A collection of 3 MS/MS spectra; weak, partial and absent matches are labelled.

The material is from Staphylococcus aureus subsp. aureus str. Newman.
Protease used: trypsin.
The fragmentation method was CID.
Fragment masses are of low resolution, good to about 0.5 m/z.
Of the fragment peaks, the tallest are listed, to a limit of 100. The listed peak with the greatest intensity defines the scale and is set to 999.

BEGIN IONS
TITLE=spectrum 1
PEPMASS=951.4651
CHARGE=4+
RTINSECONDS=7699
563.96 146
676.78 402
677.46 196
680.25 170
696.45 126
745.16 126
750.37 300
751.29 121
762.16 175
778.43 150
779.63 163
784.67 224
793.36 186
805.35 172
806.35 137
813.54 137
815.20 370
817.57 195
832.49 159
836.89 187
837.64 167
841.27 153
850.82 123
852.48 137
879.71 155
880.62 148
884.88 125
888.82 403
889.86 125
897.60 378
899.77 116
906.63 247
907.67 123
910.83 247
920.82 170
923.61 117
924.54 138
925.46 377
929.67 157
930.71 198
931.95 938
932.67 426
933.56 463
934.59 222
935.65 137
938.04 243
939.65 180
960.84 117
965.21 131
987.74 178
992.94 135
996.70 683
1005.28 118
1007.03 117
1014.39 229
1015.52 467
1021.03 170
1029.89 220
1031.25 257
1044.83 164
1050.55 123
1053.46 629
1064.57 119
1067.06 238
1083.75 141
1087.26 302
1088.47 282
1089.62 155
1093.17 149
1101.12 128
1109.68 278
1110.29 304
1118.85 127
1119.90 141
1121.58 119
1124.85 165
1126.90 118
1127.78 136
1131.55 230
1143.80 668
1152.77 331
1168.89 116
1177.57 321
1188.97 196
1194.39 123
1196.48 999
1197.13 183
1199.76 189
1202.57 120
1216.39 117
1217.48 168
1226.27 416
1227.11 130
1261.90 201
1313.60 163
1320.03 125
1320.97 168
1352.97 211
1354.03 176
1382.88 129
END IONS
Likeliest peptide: DTGTGDTLC[Carbamidomethyl]GEK[Label:13C(6)15N(2)]NDIILESM[Oxidation]EFPEPVIHLSVEPK[Label:13C(6)15N(2)]
ID confidence: 99%
Alternative assignments: none found
Theoretical neutral mass: 3801.8300 Da
Backbone bonds with an ion: 11 of 33
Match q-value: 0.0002
Annotated peaks: y6 680.25; y7 817.57; y8 930.71; y14++ 815.20; y16++ 931.95; y17++ 996.70; y18++ 1053.46; y31+++ 1177.57; y32+++ 1196.48; b17++ 906.63; b21++ 1152.77; b22++ 1226.27; b17-H2O++ 897.60; y19++ or y10-NH3 1109.68; y30+++ or b21-H2O++ 1143.80

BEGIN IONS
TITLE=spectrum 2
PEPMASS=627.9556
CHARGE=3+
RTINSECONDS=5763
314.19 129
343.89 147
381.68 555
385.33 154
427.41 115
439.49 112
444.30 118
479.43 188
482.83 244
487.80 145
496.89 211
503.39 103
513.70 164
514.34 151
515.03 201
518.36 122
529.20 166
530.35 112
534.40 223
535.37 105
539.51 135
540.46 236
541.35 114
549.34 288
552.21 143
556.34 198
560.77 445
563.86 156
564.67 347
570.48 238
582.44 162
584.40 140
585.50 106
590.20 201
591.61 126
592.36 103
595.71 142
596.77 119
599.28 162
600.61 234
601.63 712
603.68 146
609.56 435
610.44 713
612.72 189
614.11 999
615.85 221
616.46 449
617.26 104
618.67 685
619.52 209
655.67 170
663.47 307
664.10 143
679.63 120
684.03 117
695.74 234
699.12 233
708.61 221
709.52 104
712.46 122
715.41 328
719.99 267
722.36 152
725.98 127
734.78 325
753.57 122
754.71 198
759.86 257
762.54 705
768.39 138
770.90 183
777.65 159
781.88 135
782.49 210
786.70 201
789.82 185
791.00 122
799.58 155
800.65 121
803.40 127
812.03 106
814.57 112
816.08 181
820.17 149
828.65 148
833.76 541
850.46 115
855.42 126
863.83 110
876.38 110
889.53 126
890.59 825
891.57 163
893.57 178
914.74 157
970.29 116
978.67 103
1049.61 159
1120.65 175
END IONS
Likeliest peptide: EFNVEC[Carbamidomethyl]NVGAPMVSYR[Label:13C(6)15N(4)]
ID confidence: 98%
Alternative assignments: none found
Theoretical neutral mass: 1880.8425 Da
Backbone bonds with an ion: 6 of 15
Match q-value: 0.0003
Annotated peaks: y4 534.40; y6 762.54; y7 833.76; y8 890.59; b7 893.57; b8++ 496.89; b9 1049.61; b10 1120.65; b10++ 560.77; b11++ 609.56; b13-H2O++ 715.41; y4 isotope 535.37; y8 isotope 891.57

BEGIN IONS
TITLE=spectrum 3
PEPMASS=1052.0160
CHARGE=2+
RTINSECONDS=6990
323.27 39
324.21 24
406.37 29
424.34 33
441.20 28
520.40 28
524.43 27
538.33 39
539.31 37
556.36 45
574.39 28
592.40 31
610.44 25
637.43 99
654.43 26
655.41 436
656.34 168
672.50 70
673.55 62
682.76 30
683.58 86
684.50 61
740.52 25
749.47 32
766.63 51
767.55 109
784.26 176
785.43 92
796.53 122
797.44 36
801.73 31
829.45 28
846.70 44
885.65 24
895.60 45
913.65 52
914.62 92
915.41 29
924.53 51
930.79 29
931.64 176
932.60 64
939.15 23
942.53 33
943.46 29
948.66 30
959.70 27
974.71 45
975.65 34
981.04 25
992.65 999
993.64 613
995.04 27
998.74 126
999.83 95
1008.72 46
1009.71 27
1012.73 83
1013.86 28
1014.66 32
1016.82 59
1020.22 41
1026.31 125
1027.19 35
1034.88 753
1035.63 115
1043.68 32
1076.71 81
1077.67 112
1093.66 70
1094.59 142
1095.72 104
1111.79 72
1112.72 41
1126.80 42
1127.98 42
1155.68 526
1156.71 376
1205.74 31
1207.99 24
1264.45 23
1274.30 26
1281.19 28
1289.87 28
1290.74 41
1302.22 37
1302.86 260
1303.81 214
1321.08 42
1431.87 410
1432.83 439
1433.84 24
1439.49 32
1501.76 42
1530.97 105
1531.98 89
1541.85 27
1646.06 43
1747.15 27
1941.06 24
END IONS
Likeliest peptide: [Carbamidomethyl]-QATTNVEFYPVLC[Carbamidomethyl]GTAFK
ID confidence: 80%
Alternative assignments: none found
Annotated peaks: y6 683.58; y7 796.53; y8 895.60; y9 992.65; y10 1155.68; y11 1302.86; y12 1431.87; y13 1530.97; y17++ 959.70; b6 672.50; b8 948.66; y9-H2O 974.71; b5-NH3 556.36; b6-H2O 654.43; b6-NH3 655.41; b8-NH3 931.64; b9-H2O 1093.66; b9-NH3 1094.59; b11-H2O 1289.87; b11-NH3 1290.74; b6-NH3 isotope 656.34; y7 isotope 797.44; b8-NH3 isotope 932.60; y9 isotope 993.64; b9-NH3 isotope 1095.72; y10 isotope 1156.71; y11 isotope 1303.81; y12 isotope 1432.83; y13 isotope 1531.98